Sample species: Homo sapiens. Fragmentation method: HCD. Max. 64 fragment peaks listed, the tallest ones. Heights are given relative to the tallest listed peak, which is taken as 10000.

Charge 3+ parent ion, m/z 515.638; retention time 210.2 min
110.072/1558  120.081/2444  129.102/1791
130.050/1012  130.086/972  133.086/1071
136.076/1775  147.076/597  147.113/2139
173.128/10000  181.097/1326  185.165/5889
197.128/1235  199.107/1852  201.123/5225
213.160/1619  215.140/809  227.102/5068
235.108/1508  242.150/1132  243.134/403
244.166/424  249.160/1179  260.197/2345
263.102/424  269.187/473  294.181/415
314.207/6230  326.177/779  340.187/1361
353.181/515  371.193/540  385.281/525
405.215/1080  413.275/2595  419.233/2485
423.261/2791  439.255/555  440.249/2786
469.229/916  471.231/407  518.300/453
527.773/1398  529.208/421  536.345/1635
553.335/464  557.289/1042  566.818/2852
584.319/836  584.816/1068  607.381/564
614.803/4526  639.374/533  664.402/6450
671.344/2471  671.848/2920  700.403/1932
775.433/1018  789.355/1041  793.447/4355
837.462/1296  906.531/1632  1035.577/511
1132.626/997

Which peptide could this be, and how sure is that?
SIIVPELEGALYLK
ID confidence: 0.99
Runners-up: nothing close

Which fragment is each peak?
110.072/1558 [unassigned]  120.081/2444 [unassigned]  129.102/1791 [y1-H2O]
130.050/1012 [unassigned]  130.086/972 [y1-NH3]  133.086/1071 [unassigned]
136.076/1775 [immonium Y]  147.076/597 [unassigned]  147.113/2139 [y1]
173.128/10000 [a2]  181.097/1326 [unassigned]  185.165/5889 [internal IV-CO]
197.128/1235 [internal VP]  199.107/1852 [internal PE-CO]  201.123/5225 [b2]
213.160/1619 [internal IV]  215.140/809 [internal EL-CO]  227.102/5068 [internal PE]
235.108/1508 [unassigned]  242.150/1132 [internal GAL]  243.134/403 [internal EL]
244.166/424 [unassigned]  249.160/1179 [unassigned]  260.197/2345 [y2]
263.102/424 [unassigned]  269.187/473 [unassigned]  294.181/415 [unassigned]
314.207/6230 [b3]  326.177/779 [unassigned]  340.187/1361 [internal PEL]
353.181/515 [unassigned]  371.193/540 [internal LEGA]  385.281/525 [a4]
405.215/1080 [internal GALY]  413.275/2595 [b4]  419.233/2485 [unassigned]
423.261/2791 [y3]  439.255/555 [internal IVPE]  440.249/2786 [unassigned]
469.229/916 [internal PELE]  471.231/407 [unassigned]  518.300/453 [unassigned]
527.773/1398 [unassigned]  529.208/421 [unassigned]  536.345/1635 [y4]
553.335/464 [unassigned]  557.289/1042 [unassigned]  566.818/2852 [y10++]
584.319/836 [unassigned]  584.816/1068 [unassigned]  607.381/564 [y5]
614.803/4526 [unassigned]  639.374/533 [b6]  664.402/6450 [y6]
671.344/2471 [unassigned]  671.848/2920 [unassigned]  700.403/1932 [unassigned]
775.433/1018 [y7-H2O]  789.355/1041 [unassigned]  793.447/4355 [y7]
837.462/1296 [unassigned]  906.531/1632 [y8]  1035.577/511 [y9]
1132.626/997 [y10]

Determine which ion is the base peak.
For m/z 173.128, the assignment is a2: the first 2 residues (SI), charge 1+, minus CO.